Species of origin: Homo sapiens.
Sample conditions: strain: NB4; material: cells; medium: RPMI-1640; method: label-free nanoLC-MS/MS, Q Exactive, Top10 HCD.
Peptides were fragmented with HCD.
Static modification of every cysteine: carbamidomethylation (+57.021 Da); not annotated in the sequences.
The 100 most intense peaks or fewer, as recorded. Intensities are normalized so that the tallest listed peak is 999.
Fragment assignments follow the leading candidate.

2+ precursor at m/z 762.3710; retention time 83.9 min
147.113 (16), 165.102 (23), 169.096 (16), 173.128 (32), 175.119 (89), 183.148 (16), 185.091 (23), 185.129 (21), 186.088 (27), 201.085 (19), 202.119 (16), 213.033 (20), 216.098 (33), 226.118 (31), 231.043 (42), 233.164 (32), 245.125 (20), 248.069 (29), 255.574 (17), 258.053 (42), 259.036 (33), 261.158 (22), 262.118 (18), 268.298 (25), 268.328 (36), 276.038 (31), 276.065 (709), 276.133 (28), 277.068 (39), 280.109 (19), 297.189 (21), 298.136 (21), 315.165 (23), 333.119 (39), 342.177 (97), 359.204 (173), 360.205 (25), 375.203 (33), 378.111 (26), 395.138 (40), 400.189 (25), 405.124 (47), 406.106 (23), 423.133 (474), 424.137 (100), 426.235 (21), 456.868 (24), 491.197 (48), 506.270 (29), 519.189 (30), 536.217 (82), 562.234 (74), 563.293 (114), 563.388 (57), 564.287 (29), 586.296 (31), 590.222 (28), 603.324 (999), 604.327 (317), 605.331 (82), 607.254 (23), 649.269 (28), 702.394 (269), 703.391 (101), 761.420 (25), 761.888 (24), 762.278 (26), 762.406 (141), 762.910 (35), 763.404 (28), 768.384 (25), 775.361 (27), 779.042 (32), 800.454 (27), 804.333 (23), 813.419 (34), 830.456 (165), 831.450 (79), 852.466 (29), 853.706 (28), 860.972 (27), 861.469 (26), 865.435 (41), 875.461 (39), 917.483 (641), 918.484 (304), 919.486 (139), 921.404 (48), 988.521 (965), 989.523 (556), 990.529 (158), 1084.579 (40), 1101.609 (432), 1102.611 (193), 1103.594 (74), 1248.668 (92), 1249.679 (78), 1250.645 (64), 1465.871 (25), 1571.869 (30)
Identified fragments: 175.119 y1 +R, 359.204 y3 +PS, 506.270 y4 +F, 603.324 y5 +P, 702.394 y6 +V, 830.456 y7 +Q, 917.483 y8 +S, 988.521 y9 +A, 1101.609 y10 +L, 1248.668 y11 +F, 276.065 b2 +CN[Deamidated], 423.133 b3 +F, 536.217 b4 +L, 607.254 b5 +A, 921.404 b8 +SQV, 245.125 y2-17, 342.177 y3-17, 586.296 y5-17, 813.419 y7-17, 1084.579 y10-17, 258.053 b2-18, 259.036 b2-17, 405.124 b3-18, 406.106 b3-17, 519.189 b4-17, 590.222 b5-17, 804.333 b7-18, 248.069 a2, 395.138 a3, 185.091 int. PS, 185.129 int. LA, 216.098 int. SQ, 233.164 int. FL-28, 261.158 int. FL, 315.165 int. SQV, 277.068 b2 M+1, 360.205 y3 M+1, 424.137 b3 M+1, 604.327 y5 M+1, 605.331 y5 M+2, 703.391 y6 M+1, 918.484 y8 M+1, 919.486 y8 M+2, 989.523 y9 M+1, 990.529 y9 M+2, 1102.611 y10 M+1, 1249.679 y11 M+1
Peptide candidates:
1) CN[Deamidated]FLASQVPFPSR	99%
Theoretical neutral mass: 1522.7238 Da; Precursor mass error: +2.4 ppm; Intensity explained: 81%; From protein: 3-hydroxyacyl-CoA dehydrogenase type-2 (HSD17B10, Q99714); Position in protein: 214-226; Observed mass: 1522.727 Da; Order not fixed by the main ion series: C1-N2, P11-S12